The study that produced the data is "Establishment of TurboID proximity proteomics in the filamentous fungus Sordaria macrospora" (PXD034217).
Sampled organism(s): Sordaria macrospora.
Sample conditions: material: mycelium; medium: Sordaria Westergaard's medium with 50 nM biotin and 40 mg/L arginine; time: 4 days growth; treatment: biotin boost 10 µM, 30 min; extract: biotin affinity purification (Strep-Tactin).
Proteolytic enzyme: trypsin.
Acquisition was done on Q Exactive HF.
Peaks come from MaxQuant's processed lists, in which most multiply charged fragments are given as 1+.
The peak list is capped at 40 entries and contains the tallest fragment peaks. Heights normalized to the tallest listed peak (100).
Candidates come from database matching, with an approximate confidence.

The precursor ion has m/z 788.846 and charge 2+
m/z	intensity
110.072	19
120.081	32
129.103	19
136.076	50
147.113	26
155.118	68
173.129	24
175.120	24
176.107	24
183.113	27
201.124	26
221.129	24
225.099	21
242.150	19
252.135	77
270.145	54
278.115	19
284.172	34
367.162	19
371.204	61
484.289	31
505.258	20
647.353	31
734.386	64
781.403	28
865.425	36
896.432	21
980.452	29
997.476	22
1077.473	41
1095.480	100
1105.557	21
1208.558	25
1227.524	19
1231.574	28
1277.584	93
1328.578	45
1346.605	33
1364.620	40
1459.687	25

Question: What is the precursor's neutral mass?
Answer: Computed: 1575.677 Da. Method: (m/z − 1.00728) × 2.

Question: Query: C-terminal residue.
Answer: That is arginine (R).

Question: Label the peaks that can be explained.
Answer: 175.120 (y1) | 505.258 (y4) | 781.403 (y6) | 896.432 (y7) | 997.476 (y8) | 1227.524 (y10) | 1328.578 (y11) | 980.452 (y8-NH3) | 1095.480 (y9-NH3) | 221.129 (a2) | 120.081 (Imm-F) | 136.076 (Imm-Y)

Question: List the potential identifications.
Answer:
  FTTDDTDYIQAMR (secure)

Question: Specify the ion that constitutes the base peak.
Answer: m/z 1095.480, ion y9-NH3, the last 9 residues (DTDYIQAMR), charge 1+ after loss of ammonia.

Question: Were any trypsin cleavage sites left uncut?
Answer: Zero missed sites.

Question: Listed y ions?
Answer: y1, y4, y6, y7, y8, y10 and y11.